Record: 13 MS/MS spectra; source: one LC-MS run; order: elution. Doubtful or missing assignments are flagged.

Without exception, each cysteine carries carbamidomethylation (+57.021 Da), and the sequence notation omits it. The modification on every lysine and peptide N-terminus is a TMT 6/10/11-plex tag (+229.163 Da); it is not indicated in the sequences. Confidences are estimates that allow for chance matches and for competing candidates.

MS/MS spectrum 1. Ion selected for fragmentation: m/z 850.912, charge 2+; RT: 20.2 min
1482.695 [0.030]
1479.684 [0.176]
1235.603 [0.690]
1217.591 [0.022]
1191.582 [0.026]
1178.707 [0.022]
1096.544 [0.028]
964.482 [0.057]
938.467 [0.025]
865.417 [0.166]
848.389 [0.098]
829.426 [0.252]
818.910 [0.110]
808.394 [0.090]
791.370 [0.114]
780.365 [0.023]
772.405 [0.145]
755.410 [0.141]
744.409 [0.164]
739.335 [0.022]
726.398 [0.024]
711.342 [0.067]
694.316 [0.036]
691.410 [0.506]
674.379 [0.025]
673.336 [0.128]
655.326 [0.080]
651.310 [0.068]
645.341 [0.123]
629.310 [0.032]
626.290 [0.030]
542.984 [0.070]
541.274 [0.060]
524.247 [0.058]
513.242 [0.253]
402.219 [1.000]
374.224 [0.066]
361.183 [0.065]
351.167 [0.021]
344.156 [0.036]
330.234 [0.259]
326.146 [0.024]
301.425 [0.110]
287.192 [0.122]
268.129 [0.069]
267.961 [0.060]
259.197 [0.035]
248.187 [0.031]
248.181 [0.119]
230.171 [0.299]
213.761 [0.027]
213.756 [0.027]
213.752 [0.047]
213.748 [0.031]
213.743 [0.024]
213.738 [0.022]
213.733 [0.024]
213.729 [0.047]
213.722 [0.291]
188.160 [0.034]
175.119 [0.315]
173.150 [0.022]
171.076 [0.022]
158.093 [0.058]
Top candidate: GDP(ox)GTVGPP(ox)GPM(ox)GER 45%; else GDP(ox)GTVGPP(ox)GP(ox)MGER 20%
Too few site-determining ions to place the modification firmly.
Interpreted peaks under the best match:
y1: 175.119
y3: 361.183
b1: 287.192
b2: 402.219
b5: 673.336
b6: 772.405
b7: 829.426
b10: 1096.544
y1-NH3: 158.093
y3-NH3: 344.156
y5-CH4SO: 541.274
y7-CH4SO: 711.342
y8-CH4SO: 808.394
y9-CH4SO: 865.417
y10-CH4SO: 964.482
y13-CH4SO: 1235.603
b5-H2O: 655.326
a1: 259.197
a2: 374.224
a5: 645.341
a6: 744.409
p-CH4SO++: 818.910
internal GPP(ox): 268.129
whole tag: 230.171

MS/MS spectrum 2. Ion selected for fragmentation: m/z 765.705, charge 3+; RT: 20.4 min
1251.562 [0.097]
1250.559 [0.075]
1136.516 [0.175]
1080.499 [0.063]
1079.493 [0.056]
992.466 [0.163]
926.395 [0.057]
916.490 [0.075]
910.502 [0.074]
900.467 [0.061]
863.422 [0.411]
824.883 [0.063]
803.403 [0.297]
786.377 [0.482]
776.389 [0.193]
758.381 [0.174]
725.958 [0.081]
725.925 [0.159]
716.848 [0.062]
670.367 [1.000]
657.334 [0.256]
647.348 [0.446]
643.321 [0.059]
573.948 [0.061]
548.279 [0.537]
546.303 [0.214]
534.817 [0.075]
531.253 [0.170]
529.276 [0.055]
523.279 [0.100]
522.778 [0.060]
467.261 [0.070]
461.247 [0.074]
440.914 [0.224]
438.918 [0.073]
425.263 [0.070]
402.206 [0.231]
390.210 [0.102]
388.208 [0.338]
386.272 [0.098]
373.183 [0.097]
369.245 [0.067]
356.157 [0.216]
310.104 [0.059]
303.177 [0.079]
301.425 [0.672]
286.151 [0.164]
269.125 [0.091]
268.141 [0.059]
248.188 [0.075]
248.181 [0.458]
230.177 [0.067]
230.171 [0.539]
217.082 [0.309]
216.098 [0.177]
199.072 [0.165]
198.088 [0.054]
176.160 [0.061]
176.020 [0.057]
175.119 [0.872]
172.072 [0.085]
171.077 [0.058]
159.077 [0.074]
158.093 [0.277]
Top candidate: RCQEIQN(deam)GSESEVSASQR 60%; else RCQEIQNGSESEVSASQR selected as M+1 30%
Either deamidation, or the instrument picked a heavier isotope.
Interpreted peaks under the best match:
y1: 175.119
y2: 303.177
y3: 390.210
y4: 461.247
y5: 548.279
y6: 647.348
y7: 776.389
y8: 863.422
y9: 992.466
y10: 1079.493
y11: 1136.516
b1: 386.272
b2: 546.303
b4: 803.403
b4++: 402.206
b5: 916.490
b6++: 522.778
b12++: 824.883
y1-NH3: 158.093
y2-NH3: 286.151
y3-NH3: 373.183
y5-NH3: 531.253
y7-H2O: 758.381
b2-NH3: 529.276
b3-NH3: 657.334
b4-NH3: 786.377
internal SA: 159.077
internal SQ-H2O: 198.088
internal SE-H2O: 199.072
internal SQ: 216.098
internal SE: 217.082
whole tag: 230.171
y10 M+1: 1080.499

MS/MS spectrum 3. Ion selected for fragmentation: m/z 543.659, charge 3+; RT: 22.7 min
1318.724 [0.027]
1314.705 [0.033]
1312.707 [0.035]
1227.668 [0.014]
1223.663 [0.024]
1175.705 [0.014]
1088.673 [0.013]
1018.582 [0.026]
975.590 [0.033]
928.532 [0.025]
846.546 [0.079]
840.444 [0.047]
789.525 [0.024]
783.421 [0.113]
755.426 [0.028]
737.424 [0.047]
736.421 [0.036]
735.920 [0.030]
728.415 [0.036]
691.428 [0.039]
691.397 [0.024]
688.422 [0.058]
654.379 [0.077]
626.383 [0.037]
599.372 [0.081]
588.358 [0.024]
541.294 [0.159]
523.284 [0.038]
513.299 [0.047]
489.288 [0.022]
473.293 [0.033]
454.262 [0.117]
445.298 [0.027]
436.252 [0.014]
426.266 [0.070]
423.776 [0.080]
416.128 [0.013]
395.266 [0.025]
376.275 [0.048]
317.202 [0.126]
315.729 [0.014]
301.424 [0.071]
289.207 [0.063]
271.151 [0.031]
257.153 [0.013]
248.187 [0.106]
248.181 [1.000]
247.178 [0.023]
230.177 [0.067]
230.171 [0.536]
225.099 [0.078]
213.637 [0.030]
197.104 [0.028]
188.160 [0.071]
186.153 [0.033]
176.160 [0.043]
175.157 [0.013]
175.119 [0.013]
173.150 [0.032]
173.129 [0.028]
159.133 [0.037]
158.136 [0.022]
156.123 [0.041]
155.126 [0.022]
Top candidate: SSHLEKGTRR 45%; else SHSLEKGTRR 30%
These differ by one swap of neighbours.
Interpreted peaks under the best match:
y1: 175.119
y4: 489.288
y5: 846.546
y5++: 423.776
y6: 975.590
y7: 1088.673
b1: 317.202
b3: 541.294
b3++: 271.151
b4: 654.379
b5: 783.421
b3-H2O: 523.284
a1: 289.207
a3: 513.299
a4: 626.383
a5: 755.426
whole tag: 230.171

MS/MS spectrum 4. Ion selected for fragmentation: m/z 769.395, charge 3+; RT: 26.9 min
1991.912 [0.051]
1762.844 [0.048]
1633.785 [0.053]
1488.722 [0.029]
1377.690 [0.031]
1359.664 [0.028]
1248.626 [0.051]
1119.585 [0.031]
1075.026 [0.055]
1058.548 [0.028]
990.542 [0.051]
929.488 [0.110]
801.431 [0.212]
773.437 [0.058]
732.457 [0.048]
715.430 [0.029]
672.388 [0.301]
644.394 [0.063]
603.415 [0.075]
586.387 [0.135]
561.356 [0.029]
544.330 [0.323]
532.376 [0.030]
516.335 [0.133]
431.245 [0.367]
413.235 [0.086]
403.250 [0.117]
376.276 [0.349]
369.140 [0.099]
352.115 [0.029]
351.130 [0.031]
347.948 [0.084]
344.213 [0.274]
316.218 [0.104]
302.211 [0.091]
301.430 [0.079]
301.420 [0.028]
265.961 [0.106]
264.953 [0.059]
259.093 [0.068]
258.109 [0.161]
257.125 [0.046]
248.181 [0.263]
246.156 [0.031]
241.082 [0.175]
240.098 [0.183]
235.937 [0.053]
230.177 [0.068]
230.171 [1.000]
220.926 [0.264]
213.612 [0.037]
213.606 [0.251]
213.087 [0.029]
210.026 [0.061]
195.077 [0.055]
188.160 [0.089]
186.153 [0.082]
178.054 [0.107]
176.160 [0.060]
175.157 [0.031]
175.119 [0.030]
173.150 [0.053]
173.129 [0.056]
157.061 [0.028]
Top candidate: NSLQEQQEEEEEARK selected as M+1 90%
Modified residues: only the fixed ones
Interpreted peaks:
y1: 376.276
y2: 532.376
y3: 603.415
y3++: 302.211
y4: 732.457
y6: 990.542
y7: 1119.585
y8: 1248.626
y11: 1633.785
b1: 344.213
b2: 431.245
b3: 544.330
b4: 672.388
b5: 801.431
b6: 929.488
y3-NH3: 586.387
y4-NH3: 715.430
y9-NH3: 1359.664
b2-H2O: 413.235
a1: 316.218
a2: 403.250
a3: 516.335
a4: 644.394
a5: 773.437
internal QE-H2O: 240.098
internal EE-H2O: 241.082
internal QQ: 257.125
internal QE: 258.109
internal EE: 259.093
whole tag: 230.171

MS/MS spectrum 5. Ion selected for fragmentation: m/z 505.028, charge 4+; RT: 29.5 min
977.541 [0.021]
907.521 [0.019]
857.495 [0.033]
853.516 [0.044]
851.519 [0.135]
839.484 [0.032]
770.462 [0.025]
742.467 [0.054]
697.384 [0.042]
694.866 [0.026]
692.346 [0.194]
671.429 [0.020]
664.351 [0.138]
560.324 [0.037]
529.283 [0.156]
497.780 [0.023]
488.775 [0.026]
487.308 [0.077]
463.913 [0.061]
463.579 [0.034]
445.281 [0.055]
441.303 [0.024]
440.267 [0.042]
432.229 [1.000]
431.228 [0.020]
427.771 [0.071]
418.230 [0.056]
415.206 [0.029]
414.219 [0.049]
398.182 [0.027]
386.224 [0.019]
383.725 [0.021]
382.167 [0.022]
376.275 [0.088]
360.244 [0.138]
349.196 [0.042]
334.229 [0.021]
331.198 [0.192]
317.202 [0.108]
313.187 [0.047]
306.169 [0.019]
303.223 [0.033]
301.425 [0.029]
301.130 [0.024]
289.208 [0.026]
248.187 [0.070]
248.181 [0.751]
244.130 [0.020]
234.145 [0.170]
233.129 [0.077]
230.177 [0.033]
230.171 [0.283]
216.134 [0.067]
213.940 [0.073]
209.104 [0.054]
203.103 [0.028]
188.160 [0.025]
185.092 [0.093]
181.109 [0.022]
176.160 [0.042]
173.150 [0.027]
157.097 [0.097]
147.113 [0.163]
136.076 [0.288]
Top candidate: SDPYHATTGPLSPSK selected as M+1 70%
Interpreted peaks:
y1: 376.275
b1: 317.202
b2: 432.229
b3: 529.283
b4: 692.346
b5++: 415.206
y5-H2O: 742.467
b2-H2O: 414.219
a1: 289.208
a4: 664.351
internal PYH: 398.182
immonium Y: 136.076
whole tag: 230.171

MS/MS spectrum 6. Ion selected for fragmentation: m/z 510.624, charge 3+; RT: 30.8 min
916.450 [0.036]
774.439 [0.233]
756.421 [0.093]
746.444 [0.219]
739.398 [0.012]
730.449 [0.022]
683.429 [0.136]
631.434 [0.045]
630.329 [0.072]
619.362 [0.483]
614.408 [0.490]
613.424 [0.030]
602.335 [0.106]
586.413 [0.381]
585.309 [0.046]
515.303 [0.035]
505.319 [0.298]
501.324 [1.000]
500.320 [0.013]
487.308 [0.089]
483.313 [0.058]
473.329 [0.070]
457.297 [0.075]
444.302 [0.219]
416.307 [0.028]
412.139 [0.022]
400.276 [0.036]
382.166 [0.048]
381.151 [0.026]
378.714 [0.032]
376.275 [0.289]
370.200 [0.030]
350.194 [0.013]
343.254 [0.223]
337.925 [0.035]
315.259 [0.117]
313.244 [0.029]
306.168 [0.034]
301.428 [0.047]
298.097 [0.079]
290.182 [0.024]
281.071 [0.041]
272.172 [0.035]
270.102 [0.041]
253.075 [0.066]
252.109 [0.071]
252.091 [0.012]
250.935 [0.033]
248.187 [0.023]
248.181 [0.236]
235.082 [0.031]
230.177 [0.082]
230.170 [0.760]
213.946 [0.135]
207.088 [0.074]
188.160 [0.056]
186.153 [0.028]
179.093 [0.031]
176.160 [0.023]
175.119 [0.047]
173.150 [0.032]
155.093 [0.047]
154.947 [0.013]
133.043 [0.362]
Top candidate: LTGICHNEK 99%
Modified residues: only the fixed ones
Interpreted peaks:
y1: 376.275
y2: 505.319
y3: 619.362
y4: 756.421
y4++: 378.714
y5: 916.450
b1: 343.254
b2: 444.302
b3: 501.324
b4: 614.408
b5: 774.439
y2-H2O: 487.308
y3-NH3: 602.335
y4-NH3: 739.398
y4-NH3++: 370.200
b3-H2O: 483.313
a1: 315.259
a2: 416.307
a3: 473.329
a4: 586.413
a5: 746.444
internal HN: 252.109
internal CH-CO: 270.102
internal CH: 298.097
internal HNE: 381.151
internal CHN: 412.139
immonium C(cam): 133.043
whole tag: 230.170

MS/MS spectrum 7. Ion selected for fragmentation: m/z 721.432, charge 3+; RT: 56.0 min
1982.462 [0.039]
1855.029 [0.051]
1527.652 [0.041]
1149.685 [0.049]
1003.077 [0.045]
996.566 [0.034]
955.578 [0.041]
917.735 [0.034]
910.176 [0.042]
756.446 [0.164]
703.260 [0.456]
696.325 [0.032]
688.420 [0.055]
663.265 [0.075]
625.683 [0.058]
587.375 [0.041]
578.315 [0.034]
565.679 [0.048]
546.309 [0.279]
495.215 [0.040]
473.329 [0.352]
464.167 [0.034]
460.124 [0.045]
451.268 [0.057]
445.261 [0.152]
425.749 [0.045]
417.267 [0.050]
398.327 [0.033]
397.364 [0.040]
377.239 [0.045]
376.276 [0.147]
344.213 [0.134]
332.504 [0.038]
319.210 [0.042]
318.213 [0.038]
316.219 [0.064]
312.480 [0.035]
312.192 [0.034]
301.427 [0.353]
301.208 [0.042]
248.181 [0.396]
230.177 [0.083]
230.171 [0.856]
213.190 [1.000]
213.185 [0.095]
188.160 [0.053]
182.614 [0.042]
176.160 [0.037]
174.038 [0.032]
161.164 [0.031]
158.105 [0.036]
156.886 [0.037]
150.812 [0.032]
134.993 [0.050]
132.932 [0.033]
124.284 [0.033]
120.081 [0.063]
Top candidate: NTTPLTRPPPGLTNPK 99%
Modified residues: only the fixed ones
Interpreted peaks:
y1: 376.276
y2: 473.329
y3: 587.375
y4: 688.420
y7: 955.578
y9: 1149.685
b1: 344.213
b2: 445.261
b3: 546.309
b5: 756.446
b7-NH3: 996.566
a1: 316.219
a2: 417.267
internal TPL: 312.192
whole tag: 230.171

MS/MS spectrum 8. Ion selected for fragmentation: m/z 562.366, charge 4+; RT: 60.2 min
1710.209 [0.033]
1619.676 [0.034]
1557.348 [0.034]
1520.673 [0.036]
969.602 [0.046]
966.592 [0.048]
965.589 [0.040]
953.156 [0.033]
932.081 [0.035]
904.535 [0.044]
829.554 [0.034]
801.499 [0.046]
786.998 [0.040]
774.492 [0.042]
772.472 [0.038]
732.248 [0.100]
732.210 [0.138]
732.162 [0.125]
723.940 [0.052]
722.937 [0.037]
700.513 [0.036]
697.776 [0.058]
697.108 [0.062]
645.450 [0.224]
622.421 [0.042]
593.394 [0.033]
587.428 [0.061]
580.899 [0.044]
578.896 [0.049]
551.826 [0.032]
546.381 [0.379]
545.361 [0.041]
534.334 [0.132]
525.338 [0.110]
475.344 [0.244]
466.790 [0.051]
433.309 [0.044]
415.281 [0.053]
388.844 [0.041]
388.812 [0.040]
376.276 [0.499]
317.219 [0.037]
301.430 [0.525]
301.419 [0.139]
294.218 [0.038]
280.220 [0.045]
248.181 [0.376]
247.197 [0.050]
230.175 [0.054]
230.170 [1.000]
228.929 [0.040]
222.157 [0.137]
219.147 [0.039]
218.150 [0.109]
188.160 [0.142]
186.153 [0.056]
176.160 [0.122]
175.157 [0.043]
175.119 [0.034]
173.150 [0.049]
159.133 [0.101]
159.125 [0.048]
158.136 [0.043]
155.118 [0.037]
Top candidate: KIEGKVEEVAVK selected as M+1 99%
Modified residues: only the fixed ones
Interpreted peaks:
y1: 376.276
y2: 475.344
y3: 546.381
y4: 645.450
y5: 774.492
b1: 587.428
b1++: 294.218
b2: 700.513
b3: 829.554
b3++: 415.281
b5++: 622.421
b8+++: 534.334
whole tag: 230.170

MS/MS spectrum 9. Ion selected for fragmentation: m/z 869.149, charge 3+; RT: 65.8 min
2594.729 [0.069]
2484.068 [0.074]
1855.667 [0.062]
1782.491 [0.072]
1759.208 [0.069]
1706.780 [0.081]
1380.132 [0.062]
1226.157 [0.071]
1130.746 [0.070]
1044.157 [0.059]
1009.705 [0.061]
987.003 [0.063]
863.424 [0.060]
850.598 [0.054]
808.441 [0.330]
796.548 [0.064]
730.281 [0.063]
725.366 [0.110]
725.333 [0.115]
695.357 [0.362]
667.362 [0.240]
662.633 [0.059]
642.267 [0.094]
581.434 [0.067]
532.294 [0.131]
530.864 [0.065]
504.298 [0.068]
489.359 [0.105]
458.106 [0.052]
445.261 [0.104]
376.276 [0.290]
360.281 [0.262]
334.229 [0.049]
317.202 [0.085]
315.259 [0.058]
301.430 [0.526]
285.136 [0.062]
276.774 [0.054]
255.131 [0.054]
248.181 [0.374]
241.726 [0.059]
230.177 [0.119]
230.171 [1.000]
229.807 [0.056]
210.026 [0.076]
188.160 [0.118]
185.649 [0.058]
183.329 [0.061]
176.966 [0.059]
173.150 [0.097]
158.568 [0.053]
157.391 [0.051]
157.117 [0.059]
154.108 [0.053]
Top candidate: SQSYIPTSGCRPSTGPPLIK selected as M+1 90%
Modified residues: only the fixed ones
Interpreted peaks:
y1: 376.276
y2: 489.359
y5: 796.548
b1: 317.202
b2: 445.261
b3: 532.294
b4: 695.357
b5: 808.441
a3: 504.298
a4: 667.362
whole tag: 230.171

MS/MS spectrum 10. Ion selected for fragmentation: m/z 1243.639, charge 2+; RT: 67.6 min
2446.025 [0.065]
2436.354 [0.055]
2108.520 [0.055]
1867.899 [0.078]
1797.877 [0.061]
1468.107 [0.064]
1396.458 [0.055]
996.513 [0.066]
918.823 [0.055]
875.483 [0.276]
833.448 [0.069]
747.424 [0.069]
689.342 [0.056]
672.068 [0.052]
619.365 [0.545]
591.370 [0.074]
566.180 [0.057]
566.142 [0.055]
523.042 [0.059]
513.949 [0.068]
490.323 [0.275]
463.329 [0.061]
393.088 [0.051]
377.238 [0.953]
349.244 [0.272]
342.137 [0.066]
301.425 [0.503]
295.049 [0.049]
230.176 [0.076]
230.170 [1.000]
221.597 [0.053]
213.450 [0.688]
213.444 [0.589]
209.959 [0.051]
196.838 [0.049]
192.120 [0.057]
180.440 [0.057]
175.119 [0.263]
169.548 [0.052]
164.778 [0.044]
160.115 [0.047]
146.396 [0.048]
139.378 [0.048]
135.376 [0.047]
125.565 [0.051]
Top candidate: FIEAGQYNSHLYGTSVQSVR selected as M+1 65%; else FIEAGQYN(deam)SHLYGTSVQSVR 25%
Either deamidation, or the instrument picked a heavier isotope.
Interpreted peaks under the best match:
y1: 175.119
y8: 833.448
y9: 996.513
b1: 377.238
b2: 490.323
b3: 619.365
b5: 747.424
b6: 875.483
a1: 349.244
a3: 591.370
whole tag: 230.170

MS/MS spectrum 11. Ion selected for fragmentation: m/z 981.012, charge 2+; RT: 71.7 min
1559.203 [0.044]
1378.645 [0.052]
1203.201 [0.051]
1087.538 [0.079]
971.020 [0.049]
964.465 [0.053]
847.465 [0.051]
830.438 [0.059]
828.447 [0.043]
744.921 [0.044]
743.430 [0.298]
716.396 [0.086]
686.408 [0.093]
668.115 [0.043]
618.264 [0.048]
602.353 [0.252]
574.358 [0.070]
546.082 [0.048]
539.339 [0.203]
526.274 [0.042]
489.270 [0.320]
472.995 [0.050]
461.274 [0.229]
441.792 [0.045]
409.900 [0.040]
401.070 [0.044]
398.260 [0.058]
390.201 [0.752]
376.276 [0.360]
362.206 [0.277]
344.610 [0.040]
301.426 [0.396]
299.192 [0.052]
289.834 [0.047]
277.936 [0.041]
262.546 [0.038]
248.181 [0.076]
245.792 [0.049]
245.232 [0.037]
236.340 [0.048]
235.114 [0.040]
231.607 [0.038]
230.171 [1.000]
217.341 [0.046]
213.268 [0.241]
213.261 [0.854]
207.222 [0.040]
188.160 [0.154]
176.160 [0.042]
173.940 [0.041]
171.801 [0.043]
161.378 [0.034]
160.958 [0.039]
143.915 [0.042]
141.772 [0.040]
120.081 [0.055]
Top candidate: CVINNQEMGFYK 99%
Modified residues: only the fixed ones
Interpreted peaks:
y1: 376.276
y2: 539.339
y3: 686.408
y4: 743.430
b1: 390.201
b2: 489.270
b3: 602.353
b4: 716.396
b5: 830.438
b7: 1087.538
a1: 362.206
a2: 461.274
a3: 574.358
immonium F: 120.081
whole tag: 230.171

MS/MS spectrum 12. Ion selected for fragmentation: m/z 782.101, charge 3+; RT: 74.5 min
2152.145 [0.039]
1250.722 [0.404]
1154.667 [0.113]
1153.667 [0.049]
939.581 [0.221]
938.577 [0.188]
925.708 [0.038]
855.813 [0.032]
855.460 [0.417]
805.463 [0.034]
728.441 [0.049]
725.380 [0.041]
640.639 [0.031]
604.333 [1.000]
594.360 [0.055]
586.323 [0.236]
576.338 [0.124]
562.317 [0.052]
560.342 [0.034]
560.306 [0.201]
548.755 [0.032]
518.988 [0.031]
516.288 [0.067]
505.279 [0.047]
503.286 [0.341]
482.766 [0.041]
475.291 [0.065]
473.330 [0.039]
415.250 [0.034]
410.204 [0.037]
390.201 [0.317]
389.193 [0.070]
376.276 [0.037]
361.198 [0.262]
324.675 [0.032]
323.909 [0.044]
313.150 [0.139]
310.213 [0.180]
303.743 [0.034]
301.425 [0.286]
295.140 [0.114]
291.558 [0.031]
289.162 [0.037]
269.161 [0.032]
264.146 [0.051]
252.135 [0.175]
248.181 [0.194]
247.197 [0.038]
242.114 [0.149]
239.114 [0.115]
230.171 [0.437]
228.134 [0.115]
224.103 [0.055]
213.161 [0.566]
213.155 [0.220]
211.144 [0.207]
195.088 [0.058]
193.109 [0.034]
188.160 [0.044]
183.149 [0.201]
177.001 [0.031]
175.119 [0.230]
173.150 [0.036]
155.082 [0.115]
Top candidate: CLTPPGHTPGSAPIVININR selected as M+1 99%
Modified residues: only the fixed ones
Interpreted peaks:
y1: 175.119
y2: 289.162
y4: 516.288
y6: 728.441
y8: 938.577
y11: 1153.667
y12: 1250.722
b1: 390.201
b2: 503.286
b3: 604.333
b6: 855.460
b3-H2O: 586.323
b19-NH3: 2152.145
a2: 475.291
a3: 576.338
internal PG: 155.082
internal PI-CO: 183.149
internal GH: 195.088
internal PI: 211.144
internal IV: 213.161
internal PGS-H2O: 224.103
internal IN: 228.134
internal HT: 239.114
internal PGS: 242.114
internal PPG: 252.135
internal PIV: 310.213
internal PGSA: 313.150
internal PPGH: 389.193
internal PGSAP: 410.204
whole tag: 230.171
y8 M+1: 939.581
y11 M+1: 1154.667

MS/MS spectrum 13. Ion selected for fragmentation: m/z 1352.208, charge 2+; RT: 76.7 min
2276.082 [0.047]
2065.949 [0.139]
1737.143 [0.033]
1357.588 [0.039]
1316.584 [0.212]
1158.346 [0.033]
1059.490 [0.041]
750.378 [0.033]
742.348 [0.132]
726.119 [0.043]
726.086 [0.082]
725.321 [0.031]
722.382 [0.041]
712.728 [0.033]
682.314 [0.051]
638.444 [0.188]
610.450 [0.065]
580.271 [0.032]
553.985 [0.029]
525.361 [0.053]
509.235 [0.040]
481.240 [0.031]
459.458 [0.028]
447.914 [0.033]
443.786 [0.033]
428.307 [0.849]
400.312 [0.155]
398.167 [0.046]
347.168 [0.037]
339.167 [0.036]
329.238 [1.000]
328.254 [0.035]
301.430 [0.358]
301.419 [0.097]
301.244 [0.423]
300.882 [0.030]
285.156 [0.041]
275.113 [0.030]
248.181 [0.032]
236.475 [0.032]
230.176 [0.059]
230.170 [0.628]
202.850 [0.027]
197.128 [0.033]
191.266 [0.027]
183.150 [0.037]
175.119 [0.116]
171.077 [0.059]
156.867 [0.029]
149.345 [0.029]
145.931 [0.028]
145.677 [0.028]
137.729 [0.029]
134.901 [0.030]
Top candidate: VVPLP(ox)GPP(ox)GAAGLP(ox)GSP(ox)GFP(ox)GPQGDR 30%
Interpreted peaks:
y1: 175.119
y3: 347.168
y7: 742.348
y10: 1059.490
y13: 1316.584
y22: 2065.949
y24: 2276.082
b1: 329.238
b2: 428.307
b3: 525.361
b4: 638.444
y7-NH3: 725.321
a1: 301.244
a2: 400.312
a4: 610.450
internal P(ox)G: 171.077
internal VP: 197.128
internal PP(ox)GA: 339.167
internal PQGD: 398.167
internal P(ox)GPP(ox)GA: 509.235
whole tag: 230.170

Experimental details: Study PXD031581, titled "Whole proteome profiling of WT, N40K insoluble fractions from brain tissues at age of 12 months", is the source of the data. The sample was prepared from Mus musculus. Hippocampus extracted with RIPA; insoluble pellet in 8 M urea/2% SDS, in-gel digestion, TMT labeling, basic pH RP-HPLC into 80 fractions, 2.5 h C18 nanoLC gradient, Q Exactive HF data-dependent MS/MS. The sample: run type: fraction series; material: hippocampus; time: 12 months of age; extract: RIPA-insoluble fraction (8 M urea, 2% SDS); tmt mix: wild type and N40K transgenic; fraction: 15. The peptides come from proteins digested with trypsin. Which instrument and fragmentation? Q Exactive HF and HCD.